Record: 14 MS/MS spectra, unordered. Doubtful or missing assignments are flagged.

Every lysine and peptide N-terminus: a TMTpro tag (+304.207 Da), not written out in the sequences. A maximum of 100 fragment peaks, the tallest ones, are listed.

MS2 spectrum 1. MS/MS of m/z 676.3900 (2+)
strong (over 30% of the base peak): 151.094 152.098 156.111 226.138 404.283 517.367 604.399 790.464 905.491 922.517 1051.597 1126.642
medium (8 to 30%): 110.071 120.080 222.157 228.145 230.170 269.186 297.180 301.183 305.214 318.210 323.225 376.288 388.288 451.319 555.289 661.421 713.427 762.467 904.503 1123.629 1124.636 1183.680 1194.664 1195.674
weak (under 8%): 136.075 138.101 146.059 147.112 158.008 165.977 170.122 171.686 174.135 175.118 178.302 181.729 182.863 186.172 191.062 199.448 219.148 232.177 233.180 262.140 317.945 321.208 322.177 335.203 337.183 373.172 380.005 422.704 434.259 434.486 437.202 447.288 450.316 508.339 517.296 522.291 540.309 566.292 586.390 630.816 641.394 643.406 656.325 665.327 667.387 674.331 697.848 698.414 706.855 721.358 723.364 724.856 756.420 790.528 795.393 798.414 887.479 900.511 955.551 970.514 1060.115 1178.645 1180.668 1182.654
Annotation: no assignments
Candidates: not identified

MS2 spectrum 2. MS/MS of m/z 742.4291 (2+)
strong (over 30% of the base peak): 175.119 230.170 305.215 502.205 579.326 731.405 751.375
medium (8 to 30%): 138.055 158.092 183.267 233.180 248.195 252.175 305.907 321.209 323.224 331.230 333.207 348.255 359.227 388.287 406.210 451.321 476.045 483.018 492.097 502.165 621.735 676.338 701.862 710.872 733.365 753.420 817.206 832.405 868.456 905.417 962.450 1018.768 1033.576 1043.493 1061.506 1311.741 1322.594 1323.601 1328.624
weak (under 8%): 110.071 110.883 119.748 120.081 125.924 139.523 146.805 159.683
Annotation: no assignments
Candidates: unassigned

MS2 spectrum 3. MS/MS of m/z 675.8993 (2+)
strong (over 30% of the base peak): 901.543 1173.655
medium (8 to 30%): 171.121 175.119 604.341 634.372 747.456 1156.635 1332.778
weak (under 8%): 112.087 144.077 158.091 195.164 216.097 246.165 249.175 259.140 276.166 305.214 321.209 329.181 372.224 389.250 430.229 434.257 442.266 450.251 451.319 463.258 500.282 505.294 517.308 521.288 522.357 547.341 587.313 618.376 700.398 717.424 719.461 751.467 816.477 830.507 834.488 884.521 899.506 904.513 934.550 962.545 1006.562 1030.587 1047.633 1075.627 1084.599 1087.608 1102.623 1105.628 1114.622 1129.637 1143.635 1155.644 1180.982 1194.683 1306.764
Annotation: no assignments
Candidates: no reliable match

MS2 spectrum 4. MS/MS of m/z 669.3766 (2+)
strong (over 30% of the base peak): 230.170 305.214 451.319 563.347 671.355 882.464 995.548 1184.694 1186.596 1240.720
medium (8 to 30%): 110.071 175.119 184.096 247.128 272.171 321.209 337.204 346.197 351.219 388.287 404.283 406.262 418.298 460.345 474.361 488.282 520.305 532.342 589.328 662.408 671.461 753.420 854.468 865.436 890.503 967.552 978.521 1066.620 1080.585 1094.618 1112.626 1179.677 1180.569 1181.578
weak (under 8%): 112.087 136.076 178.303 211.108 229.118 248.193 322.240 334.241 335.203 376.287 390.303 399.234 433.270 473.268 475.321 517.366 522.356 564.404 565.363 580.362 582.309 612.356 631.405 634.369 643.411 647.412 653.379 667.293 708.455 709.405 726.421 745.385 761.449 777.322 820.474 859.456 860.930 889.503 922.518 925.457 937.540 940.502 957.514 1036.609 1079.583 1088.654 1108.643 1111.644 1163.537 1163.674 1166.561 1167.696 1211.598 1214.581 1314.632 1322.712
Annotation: no assignments
Candidates: unidentified

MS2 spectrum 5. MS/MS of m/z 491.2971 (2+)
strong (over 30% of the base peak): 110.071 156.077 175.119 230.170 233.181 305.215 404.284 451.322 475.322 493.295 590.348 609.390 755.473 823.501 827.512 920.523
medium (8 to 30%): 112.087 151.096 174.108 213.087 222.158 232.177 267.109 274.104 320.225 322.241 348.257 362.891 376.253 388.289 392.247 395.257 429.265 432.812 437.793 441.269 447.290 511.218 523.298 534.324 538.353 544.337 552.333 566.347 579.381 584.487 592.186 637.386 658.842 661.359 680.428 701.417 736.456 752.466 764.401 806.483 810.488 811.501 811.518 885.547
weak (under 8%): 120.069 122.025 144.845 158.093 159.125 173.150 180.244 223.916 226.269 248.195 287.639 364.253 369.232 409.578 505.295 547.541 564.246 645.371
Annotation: no assignments
Candidates: unassigned

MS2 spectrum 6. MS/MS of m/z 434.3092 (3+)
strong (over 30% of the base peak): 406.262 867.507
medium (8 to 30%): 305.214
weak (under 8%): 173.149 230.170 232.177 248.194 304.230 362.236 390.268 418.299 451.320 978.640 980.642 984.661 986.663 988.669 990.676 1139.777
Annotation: no assignments
Candidates: unassigned

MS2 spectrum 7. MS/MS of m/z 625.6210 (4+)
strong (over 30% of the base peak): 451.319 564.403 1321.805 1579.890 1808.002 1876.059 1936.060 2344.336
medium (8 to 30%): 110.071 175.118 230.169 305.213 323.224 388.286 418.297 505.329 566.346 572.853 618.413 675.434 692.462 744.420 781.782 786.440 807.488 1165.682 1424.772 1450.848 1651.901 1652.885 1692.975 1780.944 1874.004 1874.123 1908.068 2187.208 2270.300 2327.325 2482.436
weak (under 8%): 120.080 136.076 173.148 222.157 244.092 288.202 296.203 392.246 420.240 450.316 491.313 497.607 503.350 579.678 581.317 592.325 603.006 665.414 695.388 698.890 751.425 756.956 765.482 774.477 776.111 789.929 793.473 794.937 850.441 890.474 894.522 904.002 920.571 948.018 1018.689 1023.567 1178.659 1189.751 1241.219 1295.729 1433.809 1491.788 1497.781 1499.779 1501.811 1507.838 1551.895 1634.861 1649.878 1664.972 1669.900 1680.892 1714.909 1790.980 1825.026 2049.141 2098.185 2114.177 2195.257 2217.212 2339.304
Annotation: no assignments
Candidates: no reliable match

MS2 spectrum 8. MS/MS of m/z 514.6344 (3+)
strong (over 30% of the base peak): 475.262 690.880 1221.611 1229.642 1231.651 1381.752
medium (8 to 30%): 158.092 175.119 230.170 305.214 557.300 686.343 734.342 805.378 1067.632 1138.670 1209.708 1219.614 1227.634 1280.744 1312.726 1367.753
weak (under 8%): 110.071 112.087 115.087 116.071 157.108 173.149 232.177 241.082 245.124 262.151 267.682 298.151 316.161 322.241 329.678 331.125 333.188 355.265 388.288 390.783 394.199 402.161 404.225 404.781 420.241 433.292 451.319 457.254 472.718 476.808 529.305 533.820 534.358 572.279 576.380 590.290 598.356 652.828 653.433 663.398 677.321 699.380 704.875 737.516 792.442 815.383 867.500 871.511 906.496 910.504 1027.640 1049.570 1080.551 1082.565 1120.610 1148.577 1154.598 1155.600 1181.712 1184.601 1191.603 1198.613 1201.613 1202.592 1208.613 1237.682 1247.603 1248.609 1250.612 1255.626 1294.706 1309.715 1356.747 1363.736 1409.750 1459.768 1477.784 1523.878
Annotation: 175.119 y1 | 262.151 y2 | 333.188 y3 | 404.225 y4 | 475.262 y5 | 590.290 y6 | 677.321 y7 | 734.342 y8 | 805.378 y9 | 737.516 b1 | 404.781 b2^2 | 433.292 b3^2 | 476.808 b4^2 | 1067.632 b5 | 1138.670 b6 | 1209.708 b7 | 1280.744 b8 | 157.108 y1-H2O | 158.092 y1-NH3 | 245.124 y2-NH3 | 316.161 y3-NH3 | 457.254 y5-H2O | 572.279 y6-H2O | 1181.712 a7 | 331.125 internal AGSD | 112.087 R-NH3 immonium | 305.214 tag ion
Candidates:
  KAGSDAAASR [0.90]
Formula: C52[13C]14H114N16[15N]4O21
Calculated mass: 1540.8818 Da

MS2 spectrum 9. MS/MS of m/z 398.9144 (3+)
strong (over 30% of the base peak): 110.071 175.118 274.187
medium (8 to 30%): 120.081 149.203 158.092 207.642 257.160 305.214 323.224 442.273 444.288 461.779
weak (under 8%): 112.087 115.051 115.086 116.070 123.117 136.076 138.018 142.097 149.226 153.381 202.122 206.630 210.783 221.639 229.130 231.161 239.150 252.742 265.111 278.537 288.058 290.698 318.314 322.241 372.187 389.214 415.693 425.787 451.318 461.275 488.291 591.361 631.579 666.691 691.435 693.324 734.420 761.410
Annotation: 175.118 y1 | 274.187 y2 | 389.214 y3 | 734.420 y6 | 231.161 b1^2 | 461.275 b5^2 | 158.092 y1-NH3 | 257.160 y2-NH3 | 372.187 y3-NH3 | 591.361 b2-NH3 | 112.087 R-NH3 immonium | 120.081 F immonium | 305.214 tag ion
Candidates:
  RFVVDVR [0.85]
  none of these [0.15]
Formula: C48[13C]7H92N14[15N]2O13
Calculated mass: 1193.7205 Da
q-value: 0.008

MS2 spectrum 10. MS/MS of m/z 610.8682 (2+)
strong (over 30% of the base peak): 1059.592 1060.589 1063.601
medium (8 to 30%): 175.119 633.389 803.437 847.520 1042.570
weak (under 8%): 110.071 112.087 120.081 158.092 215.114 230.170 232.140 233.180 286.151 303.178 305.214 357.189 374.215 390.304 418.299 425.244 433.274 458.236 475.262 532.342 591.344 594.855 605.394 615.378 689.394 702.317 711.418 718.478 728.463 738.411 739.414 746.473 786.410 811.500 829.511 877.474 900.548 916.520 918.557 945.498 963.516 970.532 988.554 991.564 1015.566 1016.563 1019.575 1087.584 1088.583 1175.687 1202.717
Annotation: 175.119 y1 | 303.178 y2 | 374.215 y3 | 475.262 y4 | 433.274 b1 | 633.389 b3 | 746.473 b4 | 847.520 b5 | 918.557 b6 | 158.092 y1-NH3 | 286.151 y2-NH3 | 357.189 y3-NH3 | 458.236 y4-NH3 | 615.378 b3-H2O | 728.463 b4-H2O | 829.511 b5-H2O | 900.548 b6-H2O | 605.394 a3 | 718.478 a4 | 112.087 R-NH3 immonium | 305.214 tag ion
Candidates:
  QLSLTAQR [0.60]
  QLSLTQAR [0.10]
  none of these [0.30]
These differ by one swap of neighbours.

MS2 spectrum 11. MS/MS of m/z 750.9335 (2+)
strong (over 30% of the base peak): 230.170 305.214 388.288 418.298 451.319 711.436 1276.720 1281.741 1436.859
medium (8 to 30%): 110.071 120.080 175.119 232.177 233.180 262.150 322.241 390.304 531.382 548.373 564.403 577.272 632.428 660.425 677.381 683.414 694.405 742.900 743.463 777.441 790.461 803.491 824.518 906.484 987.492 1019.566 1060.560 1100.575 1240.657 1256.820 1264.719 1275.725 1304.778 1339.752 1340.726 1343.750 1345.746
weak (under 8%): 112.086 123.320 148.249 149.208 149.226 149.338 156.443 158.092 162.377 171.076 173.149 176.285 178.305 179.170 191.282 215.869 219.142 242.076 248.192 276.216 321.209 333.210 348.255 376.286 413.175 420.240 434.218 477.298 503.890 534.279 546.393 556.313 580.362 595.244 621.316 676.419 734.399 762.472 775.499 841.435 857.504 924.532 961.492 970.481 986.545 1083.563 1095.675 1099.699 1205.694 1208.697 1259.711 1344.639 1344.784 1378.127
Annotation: 451.319 y1 | 580.362 y2 | 694.405 y3 | 841.435 y4 | 970.481 y5 | 1083.563 y6 | 418.298 b1 | 531.382 b2 | 660.425 b3 | 677.381 y3-NH3 | 777.441 y4-CH4SO | 906.484 y5-CH4SO | 1019.566 y6-CH4SO | 743.463 b4-CH4SO | 857.504 b5-CH4SO | 986.545 b6-CH4SO | 390.304 a1 | 632.428 a3 | 305.214 tag ion
Candidates:
  LLEM[+15.9949]NEK [0.90]
Formula: C53[13C]14H115N11[15N]4O20S
Calculated mass: 1499.8515 Da
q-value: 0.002

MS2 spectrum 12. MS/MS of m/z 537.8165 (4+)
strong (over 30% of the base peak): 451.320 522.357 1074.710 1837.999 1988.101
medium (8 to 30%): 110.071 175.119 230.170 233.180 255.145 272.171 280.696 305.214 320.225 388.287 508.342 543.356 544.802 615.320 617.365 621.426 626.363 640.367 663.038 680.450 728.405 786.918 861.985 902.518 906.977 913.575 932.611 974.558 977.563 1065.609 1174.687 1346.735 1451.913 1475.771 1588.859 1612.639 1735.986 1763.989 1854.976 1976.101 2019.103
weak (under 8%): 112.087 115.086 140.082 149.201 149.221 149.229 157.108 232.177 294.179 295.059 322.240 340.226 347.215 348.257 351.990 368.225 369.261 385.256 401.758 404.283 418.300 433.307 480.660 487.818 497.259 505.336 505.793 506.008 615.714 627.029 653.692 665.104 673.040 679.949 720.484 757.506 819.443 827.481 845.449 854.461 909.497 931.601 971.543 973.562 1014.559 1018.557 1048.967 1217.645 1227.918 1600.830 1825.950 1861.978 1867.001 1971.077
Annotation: 175.119 y1 | 272.171 y2 | 385.256 y3 | 931.601 y5 | 1174.687 y7 | 1346.735 y9 | 1475.771 y10 | 1588.859 y11 | 404.283 b1 | 280.696 b2^2 | 401.758 b4^2 | 974.558 b6 | 544.802 b7^2 | 1217.645 b8 | 1763.989 b10 | 626.363 b11^3 | 157.108 y1-H2O | 255.145 y2-NH3 | 543.356 b2-NH3 | 1735.986 a10 | 112.087 R-NH3 immonium | 305.214 tag ion
Candidates:
  VRIEGDNENKLPR [0.95]
Formula: C80[13C]14H160N24[15N]4O28
Calculated mass: 2147.2308 Da
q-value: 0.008

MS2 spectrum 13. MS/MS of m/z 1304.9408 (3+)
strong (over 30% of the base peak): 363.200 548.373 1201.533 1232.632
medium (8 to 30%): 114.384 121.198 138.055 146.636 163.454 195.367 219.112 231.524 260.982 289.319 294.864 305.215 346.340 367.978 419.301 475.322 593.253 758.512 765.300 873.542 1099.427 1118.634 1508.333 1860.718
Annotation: no assignments
Candidates: none found

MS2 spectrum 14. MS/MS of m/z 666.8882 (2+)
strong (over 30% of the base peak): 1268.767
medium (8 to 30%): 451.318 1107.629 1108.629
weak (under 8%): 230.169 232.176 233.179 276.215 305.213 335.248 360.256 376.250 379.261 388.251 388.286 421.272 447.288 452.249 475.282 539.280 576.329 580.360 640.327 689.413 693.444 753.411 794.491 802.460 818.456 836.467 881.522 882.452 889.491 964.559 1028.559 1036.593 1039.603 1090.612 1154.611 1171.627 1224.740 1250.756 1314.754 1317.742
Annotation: no assignments
Candidates: no reliable match

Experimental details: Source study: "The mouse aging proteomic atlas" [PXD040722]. Derived from Mus musculus. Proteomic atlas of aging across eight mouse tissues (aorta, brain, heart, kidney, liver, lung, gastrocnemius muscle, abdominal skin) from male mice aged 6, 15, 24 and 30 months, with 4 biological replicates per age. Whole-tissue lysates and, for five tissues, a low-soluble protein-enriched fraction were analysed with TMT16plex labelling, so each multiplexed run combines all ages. The sample was digested using trypsin. Measured on Orbitrap Fusion Lumos.